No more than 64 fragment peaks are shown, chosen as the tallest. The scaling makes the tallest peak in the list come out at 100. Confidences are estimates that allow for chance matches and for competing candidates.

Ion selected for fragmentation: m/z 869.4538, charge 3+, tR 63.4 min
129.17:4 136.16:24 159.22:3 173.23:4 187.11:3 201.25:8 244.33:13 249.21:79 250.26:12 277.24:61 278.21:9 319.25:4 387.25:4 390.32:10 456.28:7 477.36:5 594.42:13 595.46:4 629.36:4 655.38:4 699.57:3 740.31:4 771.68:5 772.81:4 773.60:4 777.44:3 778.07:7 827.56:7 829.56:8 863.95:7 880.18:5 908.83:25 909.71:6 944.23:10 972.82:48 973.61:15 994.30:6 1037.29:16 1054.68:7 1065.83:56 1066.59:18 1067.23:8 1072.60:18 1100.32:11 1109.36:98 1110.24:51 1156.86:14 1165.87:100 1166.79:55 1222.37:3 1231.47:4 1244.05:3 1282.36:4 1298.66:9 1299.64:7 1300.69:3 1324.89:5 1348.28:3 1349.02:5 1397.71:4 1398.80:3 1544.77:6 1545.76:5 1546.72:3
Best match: YILSGEGAGTIFVIDDKSGNIHATK [0.99]
Mods: none | Calculated mass: 2605.3388 Da | Bond coverage: 15 of 24 | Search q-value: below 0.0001 | Observed mass: 2605.340 Da | Order not shown by the fragments: Y1-I2, I14-K17, S18-I21, A23-K25
What each peak is: 1165.87 = y23 2+, 1109.36 = y22 2+, 249.21 = a2, 277.24 = b2, 1065.83 = y21 2+, 972.82 = y19 2+, 908.83 = y17 2+, 136.16 = immonium Y, 1037.29 = y20 2+, 1156.86 = y23-H2O 2+, 1100.32 = y22-H2O 2+, 944.23 = y18 2+, 390.32 = b3, 1298.66 = y12, 829.56 = y15 2+, 1067.23 = b21-H2O 2+, 1299.64 = y12 isotope, 456.28 = y4, 827.56 = y8, 1544.77 = y14, 1545.76 = y14 isotope, 880.18 = y16 2+, 477.36 = b4, 1397.71 = y13, 319.25 = y3, 129.17 = y1-H2O, 1398.80 = y13 isotope, 699.57 = y13 2+

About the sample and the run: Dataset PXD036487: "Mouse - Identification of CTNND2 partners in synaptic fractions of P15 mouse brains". The sample material stems from Mus musculus. Sample details: strain: Swiss; material: brain synaptic membrane fraction; time: postnatal day 15. Peptides were generated by digestion with trypsin. The measurements used Orbitrap Fusion as the mass spectrometer and HCD for fragmentation. The fragment scans are low resolution (about ±0.5 m/z).